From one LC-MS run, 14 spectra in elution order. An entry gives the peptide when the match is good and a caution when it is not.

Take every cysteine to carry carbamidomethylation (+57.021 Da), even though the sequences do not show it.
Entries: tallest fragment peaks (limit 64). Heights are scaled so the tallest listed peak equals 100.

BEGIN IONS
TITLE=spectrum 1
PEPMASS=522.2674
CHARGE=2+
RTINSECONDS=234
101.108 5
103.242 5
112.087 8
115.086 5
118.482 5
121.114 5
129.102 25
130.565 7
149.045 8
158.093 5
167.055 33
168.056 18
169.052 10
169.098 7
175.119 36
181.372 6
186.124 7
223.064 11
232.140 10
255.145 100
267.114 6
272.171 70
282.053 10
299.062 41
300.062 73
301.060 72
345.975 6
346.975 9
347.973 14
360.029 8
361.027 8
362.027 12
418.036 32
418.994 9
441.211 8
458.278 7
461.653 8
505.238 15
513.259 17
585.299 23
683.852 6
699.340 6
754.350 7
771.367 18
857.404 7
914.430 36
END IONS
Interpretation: KGSANPSEPR isolated at M+1
ID confidence: 99%
Formula: C42H71N15O16
Calculated monoisotopic mass: 1041.5203 Da
Backbone bonds with an ion: 6 of 9
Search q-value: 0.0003
Precursor neutral mass: 1042.520 Da (M+1 peak)
Marked peaks: 255.145 -> b3-H2O; 272.171 -> y2; 914.430 -> y9; 175.119 -> y1; 585.299 -> y5; 771.367 -> b8; 513.259 -> precursor-NH3++; 441.211 -> b5-NH3; 112.087 -> imm R-NH3; 857.404 -> y8; 186.124 -> b2; 169.098 -> b2-NH3; 699.340 -> y6; 158.093 -> y1-NH3; 101.108 -> a1

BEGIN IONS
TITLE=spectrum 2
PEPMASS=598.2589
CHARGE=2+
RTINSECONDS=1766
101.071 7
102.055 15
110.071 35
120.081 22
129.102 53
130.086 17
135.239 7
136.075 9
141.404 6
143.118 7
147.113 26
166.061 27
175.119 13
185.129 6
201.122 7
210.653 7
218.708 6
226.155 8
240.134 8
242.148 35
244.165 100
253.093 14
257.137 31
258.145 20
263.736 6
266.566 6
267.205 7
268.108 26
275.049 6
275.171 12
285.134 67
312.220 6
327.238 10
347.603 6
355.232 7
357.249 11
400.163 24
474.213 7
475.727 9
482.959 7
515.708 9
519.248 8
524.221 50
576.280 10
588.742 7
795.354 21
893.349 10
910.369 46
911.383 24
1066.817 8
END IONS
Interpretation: FHDFEDEQK isolated at M+1
ID confidence: 99%
Formula: C53H71N13O19
Calculated monoisotopic mass: 1193.4989 Da
Backbone bonds with an ion: 6 of 8
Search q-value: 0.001
Precursor neutral mass: 1194.503 Da (M+1 peak)
Marked peaks: 285.134 -> b2; 129.102 -> y1-H2O; 524.221 -> y8++; 910.369 -> y7; 110.071 -> imm H; 257.137 -> a2; 147.113 -> y1; 400.163 -> b3; 120.081 -> imm F; 795.354 -> y6; 258.145 -> y2-NH3; 130.086 -> y1-NH3; 102.055 -> imm E; 253.093 -> internal-HD; 275.171 -> y2; 893.349 -> y7-NH3; 515.708 -> b8-H2O++; 519.248 -> y4; 101.071 -> imm Q; 588.742 -> precursor-H2O++

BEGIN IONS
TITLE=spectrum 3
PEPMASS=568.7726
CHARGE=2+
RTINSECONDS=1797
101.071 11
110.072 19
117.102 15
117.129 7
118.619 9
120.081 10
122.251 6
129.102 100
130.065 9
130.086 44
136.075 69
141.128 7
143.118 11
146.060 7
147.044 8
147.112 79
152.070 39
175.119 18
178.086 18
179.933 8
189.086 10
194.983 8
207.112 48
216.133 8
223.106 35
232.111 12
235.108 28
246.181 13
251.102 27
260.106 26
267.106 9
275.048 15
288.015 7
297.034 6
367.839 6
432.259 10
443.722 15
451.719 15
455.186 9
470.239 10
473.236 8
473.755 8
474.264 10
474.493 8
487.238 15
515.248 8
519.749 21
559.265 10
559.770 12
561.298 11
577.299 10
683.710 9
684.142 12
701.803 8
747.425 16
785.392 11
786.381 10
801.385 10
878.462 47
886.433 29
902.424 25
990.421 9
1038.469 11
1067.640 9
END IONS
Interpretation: YATSH[Oxidation]EWVK
ID confidence: 60%
Competing matches: YATSHEW[Oxidation]VK (5%); anything else (35%)
Same sequence; the site is what is uncertain.
Precursor neutral mass: 1135.531 Da
Marked peaks under the best match: 129.102 -> y1-H2O; 147.112 -> y1; 136.075 -> imm Y; 207.112 -> a2; 130.086 -> y1-NH3; 235.108 -> b2; 902.424 -> y7; 110.072 -> imm H; 487.238 -> y8++; 451.719 -> y7++; 246.181 -> y2; 559.770 -> precursor-H2O++; 561.298 -> y4; 432.259 -> y3; 801.385 -> y6; 990.421 -> b8

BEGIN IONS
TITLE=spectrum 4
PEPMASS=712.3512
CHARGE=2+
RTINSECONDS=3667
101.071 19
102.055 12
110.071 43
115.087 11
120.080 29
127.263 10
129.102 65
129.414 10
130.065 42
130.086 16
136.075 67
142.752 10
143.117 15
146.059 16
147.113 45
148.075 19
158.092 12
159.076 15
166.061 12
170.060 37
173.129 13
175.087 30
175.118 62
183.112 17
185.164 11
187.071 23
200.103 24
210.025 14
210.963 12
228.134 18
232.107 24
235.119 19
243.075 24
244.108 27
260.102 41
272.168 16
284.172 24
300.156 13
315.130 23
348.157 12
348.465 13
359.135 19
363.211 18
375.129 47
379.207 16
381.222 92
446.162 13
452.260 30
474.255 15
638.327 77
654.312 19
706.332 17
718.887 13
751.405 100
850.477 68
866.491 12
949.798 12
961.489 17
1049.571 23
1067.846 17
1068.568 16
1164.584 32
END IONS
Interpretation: GW[Oxidation]DAQVLGEAPHK
ID confidence: 75%
Competing matches: anything else (25%)
Precursor neutral mass: 1422.688 Da
Marked peaks: 751.405 -> y7; 381.222 -> y3; 638.327 -> y6; 850.477 -> y8; 129.102 -> y1-H2O; 375.129 -> b3; 147.113 -> y1; 110.071 -> imm H; 260.102 -> b2; 452.260 -> y4; 284.172 -> y2; 232.107 -> a2; 200.103 -> internal-AQ; 315.130 -> internal-DAQ; 1049.571 -> y10; 187.071 -> internal-DA; 101.071 -> imm Q; 235.119 -> internal-PH; 228.134 -> internal-QV; 363.211 -> y3-H2O; 130.086 -> y1-NH3; 159.076 -> internal-DA-CO; 300.156 -> internal-LGE; 446.162 -> b4; 102.055 -> imm E

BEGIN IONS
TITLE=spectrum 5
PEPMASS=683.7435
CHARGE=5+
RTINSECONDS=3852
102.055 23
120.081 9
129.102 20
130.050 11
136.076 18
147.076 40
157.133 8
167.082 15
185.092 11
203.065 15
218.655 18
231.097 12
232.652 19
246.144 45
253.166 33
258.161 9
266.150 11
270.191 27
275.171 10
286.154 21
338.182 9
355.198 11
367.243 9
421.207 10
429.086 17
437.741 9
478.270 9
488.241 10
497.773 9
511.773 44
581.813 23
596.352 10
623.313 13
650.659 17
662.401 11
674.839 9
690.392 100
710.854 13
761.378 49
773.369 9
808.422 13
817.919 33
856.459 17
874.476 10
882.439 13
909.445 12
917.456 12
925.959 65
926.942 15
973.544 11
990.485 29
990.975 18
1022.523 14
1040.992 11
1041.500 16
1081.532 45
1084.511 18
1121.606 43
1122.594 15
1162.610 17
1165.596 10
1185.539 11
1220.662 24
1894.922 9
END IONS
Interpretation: IRPPPEPSVASDSTESEITEEPKEPDALHQK isolated at M+1
ID confidence: 99%
Formula: C146H233N39O55
Calculated monoisotopic mass: 3412.6634 Da
Backbone bonds with an ion: 19 of 30
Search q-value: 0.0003
Precursor neutral mass: 3413.681 Da (M+1 peak)
Marked peaks: 690.392 -> b6; 925.959 -> y16++; 761.378 -> y13++; 817.919 -> y14++; 253.166 -> b2-NH3; 990.485 -> y17++; 270.191 -> b2; 581.813 -> y10++; 102.055 -> imm E; 129.102 -> y1-H2O; 232.652 -> b4++; 1084.511 -> y19++; 856.459 -> b8-H2O; 1162.610 -> y10; 1041.500 -> y18++ 13C; 203.065 -> internal-SD; 167.082 -> internal-PS-H2O; 710.854 -> y12++; 882.439 -> y15++; 808.422 -> y7; 917.456 -> y16-NH3++; 231.097 -> internal-TE; 1185.539 -> y21++; 1040.992 -> y18++; 662.401 -> a6; 973.544 -> b9; 185.092 -> internal-PS; 355.198 -> internal-EPK; 596.352 -> y5; 275.171 -> y2; 421.207 -> internal-PPPE; 874.476 -> b8; 478.270 -> b9-H2O++; 437.741 -> b8++; 367.243 -> b3; 773.369 -> b15-H2O++

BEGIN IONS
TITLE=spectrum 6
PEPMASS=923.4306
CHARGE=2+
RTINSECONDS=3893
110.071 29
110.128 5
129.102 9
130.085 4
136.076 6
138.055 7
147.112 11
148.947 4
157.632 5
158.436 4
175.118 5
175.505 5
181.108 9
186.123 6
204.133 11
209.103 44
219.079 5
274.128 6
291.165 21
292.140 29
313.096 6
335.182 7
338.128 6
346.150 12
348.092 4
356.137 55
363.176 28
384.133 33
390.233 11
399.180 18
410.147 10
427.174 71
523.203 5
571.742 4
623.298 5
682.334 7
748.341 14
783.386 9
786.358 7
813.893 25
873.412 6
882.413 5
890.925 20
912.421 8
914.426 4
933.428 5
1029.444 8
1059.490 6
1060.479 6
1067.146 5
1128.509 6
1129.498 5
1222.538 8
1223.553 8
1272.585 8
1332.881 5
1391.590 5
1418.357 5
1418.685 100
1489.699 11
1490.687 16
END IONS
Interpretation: AM[Oxidation]HAPVYFETYEVSGK isolated at M+1
ID confidence: 99%
Formula: C84H121N19O26S
Calculated monoisotopic mass: 1843.8451 Da
Backbone bonds with an ion: 12 of 15
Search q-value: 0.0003
Precursor neutral mass: 1844.847 Da (M+1 peak)
Marked peaks: 1418.685 -> y12; 427.174 -> b4; 356.137 -> b3; 209.103 -> internal-HA; 292.140 -> b3-CH4SO; 110.071 -> imm H; 363.176 -> b4-CH4SO; 813.893 -> y14++; 291.165 -> y3; 890.925 -> precursor-CH4SO++; 399.180 -> a4; 1490.687 -> b13-CH4SO; 1489.699 -> y13; 204.133 -> y2; 390.233 -> y4; 147.112 -> y1; 129.102 -> y1-H2O; 181.108 -> internal-HA-CO; 783.386 -> y7; 912.421 -> y8; 786.358 -> b7; 682.334 -> y6; 136.076 -> imm Y; 338.128 -> b3-H2O; 1059.490 -> y9; 186.123 -> y2-H2O; 219.079 -> b2; 623.298 -> b6; 523.203 -> internal-ETYE; 933.428 -> b8; 130.085 -> y1-NH3

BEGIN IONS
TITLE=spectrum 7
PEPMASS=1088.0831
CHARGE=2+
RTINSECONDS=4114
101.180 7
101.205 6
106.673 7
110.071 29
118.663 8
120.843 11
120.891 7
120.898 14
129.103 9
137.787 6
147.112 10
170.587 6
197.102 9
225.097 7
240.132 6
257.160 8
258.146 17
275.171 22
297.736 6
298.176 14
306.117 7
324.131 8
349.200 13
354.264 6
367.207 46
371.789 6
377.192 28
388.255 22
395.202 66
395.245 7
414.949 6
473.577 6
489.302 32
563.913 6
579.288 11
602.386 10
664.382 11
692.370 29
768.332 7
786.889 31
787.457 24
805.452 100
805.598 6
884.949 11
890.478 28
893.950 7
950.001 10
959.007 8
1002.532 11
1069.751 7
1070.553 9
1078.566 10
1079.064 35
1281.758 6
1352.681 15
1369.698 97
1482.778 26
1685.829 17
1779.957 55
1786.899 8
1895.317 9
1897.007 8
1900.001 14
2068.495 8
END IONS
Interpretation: VASHPSLLPNQQDNALTLQK isolated at M+1
ID confidence: 99%
Formula: C94H156N28O31
Calculated monoisotopic mass: 2173.1491 Da
Backbone bonds with an ion: 12 of 19
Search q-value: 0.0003
Precursor neutral mass: 2174.152 Da (M+1 peak)
Marked peaks: 805.452 -> b8; 1369.698 -> y12; 395.202 -> b4; 1779.957 -> y16; 367.207 -> a4; 1079.064 -> precursor-NH3++; 489.302 -> y4; 786.889 -> b15++; 110.071 -> imm H; 692.370 -> b7; 377.192 -> b4-H2O; 890.478 -> y16++; 1482.778 -> y13; 787.457 -> y7; 275.171 -> y2; 388.255 -> y3; 1685.829 -> b16; 258.146 -> b3; 1352.681 -> y12-NH3; 298.176 -> internal-PSL; 1900.001 -> b18; 579.288 -> b6; 1002.532 -> y18++; 884.949 -> b17-H2O++; 147.112 -> y1; 1078.566 -> precursor-H2O++; 950.001 -> y17-H2O++; 602.386 -> y5; 129.103 -> y1-H2O; 197.102 -> internal-SH-CO; 959.007 -> y17++; 1786.899 -> b17; 257.160 -> y2-H2O; 225.097 -> internal-SH; 893.950 -> b17++; 240.132 -> b3-H2O

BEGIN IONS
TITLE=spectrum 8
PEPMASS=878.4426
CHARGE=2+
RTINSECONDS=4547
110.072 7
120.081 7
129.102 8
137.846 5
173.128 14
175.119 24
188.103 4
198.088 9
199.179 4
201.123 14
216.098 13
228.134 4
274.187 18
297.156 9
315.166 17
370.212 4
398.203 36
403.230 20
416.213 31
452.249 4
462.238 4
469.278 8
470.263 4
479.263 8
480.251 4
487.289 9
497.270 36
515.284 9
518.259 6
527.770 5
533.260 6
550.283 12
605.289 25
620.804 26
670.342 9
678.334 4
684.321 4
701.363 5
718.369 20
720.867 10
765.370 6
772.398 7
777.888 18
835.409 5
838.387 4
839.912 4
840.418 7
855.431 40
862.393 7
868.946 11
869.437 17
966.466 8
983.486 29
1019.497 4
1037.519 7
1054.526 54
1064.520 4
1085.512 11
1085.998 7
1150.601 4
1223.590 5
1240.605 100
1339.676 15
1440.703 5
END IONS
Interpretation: SLNTVWAQHLSDEVR isolated at M+1
ID confidence: 99%
Formula: C76H119N23O25
Calculated monoisotopic mass: 1753.8747 Da
Backbone bonds with an ion: 13 of 14
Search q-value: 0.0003
Precursor neutral mass: 1754.871 Da (M+1 peak)
Marked peaks: 1240.605 -> y10; 1054.526 -> y9; 855.431 -> y7; 398.203 -> b4-H2O; 497.270 -> b5-H2O; 416.213 -> b4; 983.486 -> y8; 620.804 -> y10++; 605.289 -> y5; 175.119 -> y1; 718.369 -> y6; 403.230 -> y3; 274.187 -> y2; 777.888 -> y13++; 869.437 -> precursor-NH3++; 315.166 -> b3; 1339.676 -> y11; 173.128 -> a2; 201.123 -> b2; 216.098 -> internal-NT; 868.946 -> precursor-H2O++; 720.867 -> y12++; 487.289 -> a5; 515.284 -> b5; 670.342 -> y11++; 198.088 -> internal-NT-H2O; 297.156 -> b3-H2O; 966.466 -> y8-NH3; 110.072 -> imm H; 772.398 -> b7; 1037.519 -> b9; 518.259 -> y4; 701.363 -> b6; 1223.590 -> y10-NH3; 527.770 -> y9++; 1150.601 -> b10; 1019.497 -> b9-H2O; 228.134 -> internal-LN; 188.103 -> internal-NT-CO

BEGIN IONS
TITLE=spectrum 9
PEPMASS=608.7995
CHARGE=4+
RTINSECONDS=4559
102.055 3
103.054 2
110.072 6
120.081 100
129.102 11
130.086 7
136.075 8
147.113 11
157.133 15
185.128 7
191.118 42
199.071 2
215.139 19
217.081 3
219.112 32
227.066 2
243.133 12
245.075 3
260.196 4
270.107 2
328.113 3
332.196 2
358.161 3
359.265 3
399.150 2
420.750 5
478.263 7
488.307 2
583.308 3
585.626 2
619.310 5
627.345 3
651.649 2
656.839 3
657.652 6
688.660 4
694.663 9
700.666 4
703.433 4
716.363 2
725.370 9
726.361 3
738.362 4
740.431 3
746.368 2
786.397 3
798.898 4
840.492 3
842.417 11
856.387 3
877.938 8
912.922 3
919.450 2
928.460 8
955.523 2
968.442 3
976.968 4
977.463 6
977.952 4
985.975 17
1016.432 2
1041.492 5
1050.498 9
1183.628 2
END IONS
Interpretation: FALEDTASFHELDDHSKEVLK isolated at M+1
ID confidence: 99%
Formula: C108H163N27O37
Calculated monoisotopic mass: 2430.1703 Da
Backbone bonds with an ion: 17 of 20
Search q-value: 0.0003
Precursor neutral mass: 2431.169 Da (M+1 peak)
Marked peaks: 120.081 -> imm F; 191.118 -> a2; 219.112 -> b2; 215.139 -> internal-LE-CO; 985.975 -> y17++; 157.133 -> internal-AL-CO; 243.133 -> internal-LE; 147.113 -> y1; 842.417 -> y14++; 129.102 -> y1-H2O; 725.370 -> y12++; 1050.498 -> y18++; 877.938 -> y15++; 928.460 -> y16++; 185.128 -> internal-AL; 478.263 -> y8++; 130.086 -> y1-NH3; 110.072 -> imm H; 657.652 -> y17+++; 977.463 -> y17-NH3++; 1041.492 -> y18-H2O++; 619.310 -> y16+++; 420.750 -> y7++; 260.196 -> y2; 798.898 -> y13++; 976.968 -> y17-H2O++; 738.362 -> y19+++; 703.433 -> y6; 700.666 -> y18+++; 840.492 -> y7; 358.161 -> internal-LED; 102.055 -> imm E; 217.081 -> internal-DT; 583.308 -> y10-H2O++; 359.265 -> y3; 245.075 -> internal-ED; 656.839 -> y11++; 332.196 -> b3; 955.523 -> y8; 199.071 -> internal-DT-H2O; 585.626 -> y15+++; 1183.628 -> y10; 488.307 -> y4; 919.450 -> y16-H2O++; 716.363 -> y12-H2O++; 227.066 -> internal-ED-H2O

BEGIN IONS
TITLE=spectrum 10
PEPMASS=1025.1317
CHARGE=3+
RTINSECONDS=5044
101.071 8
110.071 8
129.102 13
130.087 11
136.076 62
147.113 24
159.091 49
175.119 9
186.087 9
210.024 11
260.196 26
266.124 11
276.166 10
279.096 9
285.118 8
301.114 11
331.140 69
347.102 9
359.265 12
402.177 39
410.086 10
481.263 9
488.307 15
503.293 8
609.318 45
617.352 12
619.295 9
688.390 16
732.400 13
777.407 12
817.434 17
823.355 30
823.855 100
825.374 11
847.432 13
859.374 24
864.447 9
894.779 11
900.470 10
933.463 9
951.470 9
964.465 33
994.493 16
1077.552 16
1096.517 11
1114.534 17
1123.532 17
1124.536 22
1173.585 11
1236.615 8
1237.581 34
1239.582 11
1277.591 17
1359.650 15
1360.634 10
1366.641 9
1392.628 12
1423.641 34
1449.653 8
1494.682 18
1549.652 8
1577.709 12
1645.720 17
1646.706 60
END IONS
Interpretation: VMIHQPASSYYDGQAGECIM[Oxidation]EAEEVLK isolated at M+2
ID confidence: 98%
Formula: C131H203N33O46S3
Calculated monoisotopic mass: 3070.3722 Da
Backbone bonds with an ion: 22 of 26
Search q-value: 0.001
Precursor neutral mass: 3072.373 Da (M+2 peak)
Marked peaks: 136.076 -> imm Y; 609.318 -> b5; 1423.641 -> y12; 1237.581 -> y10; 964.465 -> y8; 260.196 -> y2; 147.113 -> y1; 1494.682 -> y13; 1114.534 -> b10; 1277.591 -> b11; 817.434 -> y7; 1077.552 -> y9; 688.390 -> y6; 488.307 -> y4; 1359.650 -> y12-CH4SO; 129.102 -> y1-H2O; 617.352 -> y5; 359.265 -> y3; 1577.709 -> b14; 1392.628 -> b12; 777.407 -> b7; 1096.517 -> b10-H2O; 130.087 -> y1-NH3; 301.114 -> internal-DGQ; 266.124 -> internal-HQ; 1173.585 -> y10-CH4SO; 900.470 -> y8-CH4SO; 186.087 -> internal-GQ; 951.470 -> b9; 619.295 -> y10++; 279.096 -> internal-YD; 933.463 -> b9-H2O; 864.447 -> b8; 347.102 -> internal-GEC; 481.263 -> b4; 1366.641 -> y11; 110.071 -> imm H; 1449.653 -> b13; 101.071 -> imm Q

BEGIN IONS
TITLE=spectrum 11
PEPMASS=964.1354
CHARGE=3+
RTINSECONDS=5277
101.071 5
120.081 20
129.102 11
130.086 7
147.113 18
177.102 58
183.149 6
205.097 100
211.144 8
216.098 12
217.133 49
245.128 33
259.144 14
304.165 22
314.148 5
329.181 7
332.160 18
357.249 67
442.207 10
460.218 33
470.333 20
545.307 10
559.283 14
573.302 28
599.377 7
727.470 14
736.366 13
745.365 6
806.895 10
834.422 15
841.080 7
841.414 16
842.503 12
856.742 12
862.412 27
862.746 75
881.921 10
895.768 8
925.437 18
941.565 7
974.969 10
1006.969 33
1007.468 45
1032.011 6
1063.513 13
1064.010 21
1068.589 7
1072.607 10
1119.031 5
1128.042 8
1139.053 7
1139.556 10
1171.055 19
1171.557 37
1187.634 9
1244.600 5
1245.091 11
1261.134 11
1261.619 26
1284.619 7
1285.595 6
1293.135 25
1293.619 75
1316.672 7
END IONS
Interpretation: GFVPFSQIYSGM[Oxidation]NQEDMVDKELPLK isolated at M+2
ID confidence: 99%
Formula: C129H198N30O41S2
Calculated monoisotopic mass: 2887.3772 Da
Backbone bonds with an ion: 18 of 24
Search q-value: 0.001
Precursor neutral mass: 2889.384 Da (M+2 peak)
Marked peaks: 205.097 -> b2; 862.746 -> y22+++ 13C; 357.249 -> y3; 177.102 -> a2; 217.133 -> internal-PF-CO; 1007.468 -> y17++ 13C; 1171.557 -> y20++ 13C; 245.128 -> internal-PF; 1006.969 -> y17++; 460.218 -> internal-PFSQ; 573.302 -> internal-PFSQI; 862.412 -> y22+++; 304.165 -> b3; 1064.010 -> y18++ 13C; 120.081 -> imm F; 470.333 -> y4; 1171.055 -> y20++; 332.160 -> internal-PFS; 147.113 -> y1; 925.437 -> y16++; 727.470 -> y6; 736.366 -> internal-PFSQIY; 1063.513 -> y18++; 842.503 -> y7; 216.098 -> internal-SQ; 1245.091 -> y21++ 13C; 129.102 -> y1-H2O; 974.969 -> y17-CH4SO++; 1139.556 -> y20-CH4SO++ 13C; 881.921 -> y15++; 1072.607 -> y9; 1187.634 -> y10; 211.144 -> internal-LP; 1316.672 -> y11; 599.377 -> y5; 329.181 -> internal-SQI; 130.086 -> y1-NH3; 941.565 -> y8; 1139.053 -> y20-CH4SO++; 745.365 -> b7-H2O; 183.149 -> internal-LP-CO; 1244.600 -> y21++; 101.071 -> imm Q; 1119.031 -> y19-NH3++; 314.148 -> internal-PFS-H2O

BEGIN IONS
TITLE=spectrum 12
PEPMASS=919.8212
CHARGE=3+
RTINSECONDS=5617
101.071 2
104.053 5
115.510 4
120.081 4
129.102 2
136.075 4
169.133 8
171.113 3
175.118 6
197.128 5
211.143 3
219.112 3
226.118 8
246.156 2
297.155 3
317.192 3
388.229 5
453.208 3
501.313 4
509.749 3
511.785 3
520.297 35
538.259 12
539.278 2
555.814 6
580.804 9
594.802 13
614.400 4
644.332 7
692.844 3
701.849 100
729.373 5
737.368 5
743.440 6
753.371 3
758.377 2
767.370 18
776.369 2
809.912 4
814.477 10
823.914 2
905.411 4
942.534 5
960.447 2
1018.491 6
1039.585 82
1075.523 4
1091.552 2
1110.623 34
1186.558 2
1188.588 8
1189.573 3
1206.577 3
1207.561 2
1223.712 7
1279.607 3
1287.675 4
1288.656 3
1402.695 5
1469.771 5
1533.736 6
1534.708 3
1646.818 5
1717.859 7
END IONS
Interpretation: PVGAQEGHELGLVDMIAPQAELLAAAR isolated at M+1
ID confidence: 90%
Formula: C120H198N34O38S
Calculated monoisotopic mass: 2755.4327 Da
Backbone bonds with an ion: 20 of 26
Precursor neutral mass: 2756.442 Da (M+1 peak)
Marked peaks: 701.849 -> b14++; 1039.585 -> y10; 520.297 -> y10++; 1110.623 -> y11; 767.370 -> b15++; 594.802 -> b12++; 538.259 -> b11++; 814.477 -> y8; 1188.588 -> b12; 169.133 -> a2; 226.118 -> internal-PQ; 1717.859 -> b17; 644.332 -> b13++; 1223.712 -> y12; 1018.491 -> b10; 743.440 -> y7; 175.118 -> y1; 555.814 -> y11++; 1533.736 -> b15; 1402.695 -> b14; 1469.771 -> y14; 197.128 -> b2; 388.229 -> y4; 1646.818 -> b16; 104.053 -> imm M; 942.534 -> y9; 1287.675 -> b13; 1075.523 -> b11; 614.400 -> y6; 905.411 -> b9; 501.313 -> y5; 692.844 -> b14-H2O++; 509.749 -> b10++; 453.208 -> b9++; 511.785 -> y10-NH3++; 317.192 -> y3; 297.155 -> internal-APQ; 171.113 -> internal-LG; 101.071 -> imm Q; 776.369 -> b8; 539.278 -> internal-PQAEL; 823.914 -> b16++; 246.156 -> y2

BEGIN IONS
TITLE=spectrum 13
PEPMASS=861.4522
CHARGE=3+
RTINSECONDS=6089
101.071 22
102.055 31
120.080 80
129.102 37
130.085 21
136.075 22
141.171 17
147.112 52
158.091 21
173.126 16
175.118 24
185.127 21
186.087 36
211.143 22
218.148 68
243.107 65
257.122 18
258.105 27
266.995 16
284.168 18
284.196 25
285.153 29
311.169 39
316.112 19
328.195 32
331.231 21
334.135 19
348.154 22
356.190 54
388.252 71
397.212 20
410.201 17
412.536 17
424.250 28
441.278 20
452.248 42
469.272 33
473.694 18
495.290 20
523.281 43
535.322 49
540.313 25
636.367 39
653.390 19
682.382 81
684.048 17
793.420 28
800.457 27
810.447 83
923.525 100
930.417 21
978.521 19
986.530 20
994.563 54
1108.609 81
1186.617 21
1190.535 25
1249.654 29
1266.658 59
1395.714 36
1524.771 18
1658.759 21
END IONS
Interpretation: ANGLIALFADAEESANALQFFGLAK isolated at M+1
ID confidence: 99%
Formula: C118H181N29O36
Calculated monoisotopic mass: 2580.3224 Da
Backbone bonds with an ion: 21 of 24
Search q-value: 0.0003
Precursor neutral mass: 2581.335 Da (M+1 peak)
Marked peaks: 923.525 -> y8; 810.447 -> y7; 1108.609 -> y10; 682.382 -> y6; 120.080 -> imm F; 388.252 -> y4; 218.148 -> y2; 243.107 -> b3; 1266.658 -> y12; 356.190 -> b4; 994.563 -> y9; 147.112 -> y1; 535.322 -> y5; 523.281 -> b6-NH3; 452.248 -> b5-NH3; 636.367 -> b7-NH3; 129.102 -> y1-H2O; 186.087 -> b2; 1395.714 -> y13; 469.272 -> b5; 328.195 -> a4; 102.055 -> imm E; 285.153 -> internal-NGL; 1249.654 -> y12-NH3; 793.420 -> y7-NH3; 800.457 -> b8; 258.105 -> internal-ADA; 284.196 -> internal-GLI; 540.313 -> b6; 101.071 -> imm Q; 185.127 -> internal-IA; 158.091 -> a2; 331.231 -> y3; 130.085 -> y1-NH3; 1186.617 -> b12; 986.530 -> b10; 397.212 -> y7-NH3++; 441.278 -> a5; 316.112 -> internal-DAE; 334.135 -> internal-FAD; 653.390 -> b7; 1524.771 -> y14; 257.122 -> internal-ANA

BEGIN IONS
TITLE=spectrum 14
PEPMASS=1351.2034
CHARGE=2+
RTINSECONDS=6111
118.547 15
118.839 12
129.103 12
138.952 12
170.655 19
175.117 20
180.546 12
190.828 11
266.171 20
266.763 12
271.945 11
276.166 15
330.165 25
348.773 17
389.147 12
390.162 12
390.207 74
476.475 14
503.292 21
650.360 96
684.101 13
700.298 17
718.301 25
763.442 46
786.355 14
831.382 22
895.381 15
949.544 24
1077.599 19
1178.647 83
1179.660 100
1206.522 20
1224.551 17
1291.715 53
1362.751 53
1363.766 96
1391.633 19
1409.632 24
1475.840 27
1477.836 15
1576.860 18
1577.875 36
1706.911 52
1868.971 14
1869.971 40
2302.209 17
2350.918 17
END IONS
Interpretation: LDTLCDLYETLAITQSVIFINTR isolated at M+2
ID confidence: 99%
Formula: C120H195N29O39S
Calculated monoisotopic mass: 2698.3888 Da
Backbone bonds with an ion: 15 of 22
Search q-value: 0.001
Precursor neutral mass: 2700.392 Da (M+2 peak)
Marked peaks: 1179.660 -> y10 13C; 650.360 -> y5; 1363.766 -> y12 13C; 1178.647 -> y10; 390.207 -> y3; 1362.751 -> y12; 1291.715 -> y11; 763.442 -> y6; 1475.840 -> y13; 718.301 -> b6; 330.165 -> b3; 949.544 -> y8; 831.382 -> b7; 503.292 -> y4; 1206.522 -> b10-H2O; 175.117 -> y1; 1077.599 -> y9; 700.298 -> b6-H2O; 1224.551 -> b10; 276.166 -> y2; 389.147 -> internal-LCD

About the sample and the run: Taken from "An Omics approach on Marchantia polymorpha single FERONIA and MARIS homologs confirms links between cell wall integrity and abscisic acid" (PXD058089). In terms of species, the sample is from Marchantia polymorpha. The sample: run type: fraction series; material: thallus with rhizoids; pooled conditions: Tak-1, Tak-2, Mpfer-1, Mpmri-1; extract: strong cation exchange fractionation; fraction: SCX fraction 8. The protein sample was treated with trypsin for digestion. Recorded with HCD fragmentation (instrument: Q Exactive Plus).